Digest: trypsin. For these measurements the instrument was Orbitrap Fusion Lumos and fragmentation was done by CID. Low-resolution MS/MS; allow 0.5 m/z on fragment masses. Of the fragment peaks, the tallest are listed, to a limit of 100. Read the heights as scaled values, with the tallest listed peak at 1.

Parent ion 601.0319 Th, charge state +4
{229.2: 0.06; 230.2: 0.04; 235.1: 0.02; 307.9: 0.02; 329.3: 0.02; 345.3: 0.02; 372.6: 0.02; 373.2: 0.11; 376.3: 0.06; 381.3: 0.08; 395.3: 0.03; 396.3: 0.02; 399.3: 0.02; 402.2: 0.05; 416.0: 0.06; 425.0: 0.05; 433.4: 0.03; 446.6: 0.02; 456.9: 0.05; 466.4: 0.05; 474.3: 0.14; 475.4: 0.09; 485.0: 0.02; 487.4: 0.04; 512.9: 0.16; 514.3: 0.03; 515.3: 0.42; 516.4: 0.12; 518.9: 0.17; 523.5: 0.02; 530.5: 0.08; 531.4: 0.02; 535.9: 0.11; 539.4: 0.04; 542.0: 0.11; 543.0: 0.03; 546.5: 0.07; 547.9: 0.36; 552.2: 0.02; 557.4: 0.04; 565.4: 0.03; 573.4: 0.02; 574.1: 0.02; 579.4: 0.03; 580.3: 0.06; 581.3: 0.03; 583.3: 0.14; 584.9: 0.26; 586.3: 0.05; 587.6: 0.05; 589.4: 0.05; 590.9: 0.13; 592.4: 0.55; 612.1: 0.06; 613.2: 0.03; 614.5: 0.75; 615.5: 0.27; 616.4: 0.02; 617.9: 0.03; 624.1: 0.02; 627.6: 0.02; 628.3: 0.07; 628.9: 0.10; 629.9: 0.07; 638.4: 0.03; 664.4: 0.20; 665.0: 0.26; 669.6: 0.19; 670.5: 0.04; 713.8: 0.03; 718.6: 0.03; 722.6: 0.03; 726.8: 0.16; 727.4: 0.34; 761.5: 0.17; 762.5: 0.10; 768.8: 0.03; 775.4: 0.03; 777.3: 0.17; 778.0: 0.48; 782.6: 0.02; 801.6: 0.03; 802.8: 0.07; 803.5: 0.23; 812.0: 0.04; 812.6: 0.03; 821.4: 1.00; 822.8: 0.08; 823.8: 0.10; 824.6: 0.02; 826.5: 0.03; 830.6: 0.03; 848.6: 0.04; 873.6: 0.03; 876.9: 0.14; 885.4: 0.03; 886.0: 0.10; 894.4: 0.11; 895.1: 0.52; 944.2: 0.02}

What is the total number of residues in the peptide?
A total of 18 residues.

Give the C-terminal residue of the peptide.
R, that is, arginine.

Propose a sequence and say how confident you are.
{"[TMT6plex]-DGIVFSTDDYFHHQDGYR": "99%"}

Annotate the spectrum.
mz,ion
345.3,b_1
395.3,y_3
402.2,b_2
487.4,a_3
515.3,b_3
516.4,b_3 13C
518.9,y_12³⁺
547.9,y_13³⁺
614.5,b_4
615.5,b_4 13C
638.4,y_5
669.6,y_10²⁺
726.8,y_11²⁺
761.5,b_5
762.5,b_5 13C
775.4,y_6
777.3,y_12²⁺
848.6,b_6
894.4,y_14²⁺ or y_7-H2O

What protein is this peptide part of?
NEDD4-binding protein 2-like 2 (N4BP2L2, Q92802), residues 428 to 445.

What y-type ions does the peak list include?
y3, y5, y6, y10, y11, y12 and y13.

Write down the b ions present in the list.
b1, b2, b3, b4, b5 and b6.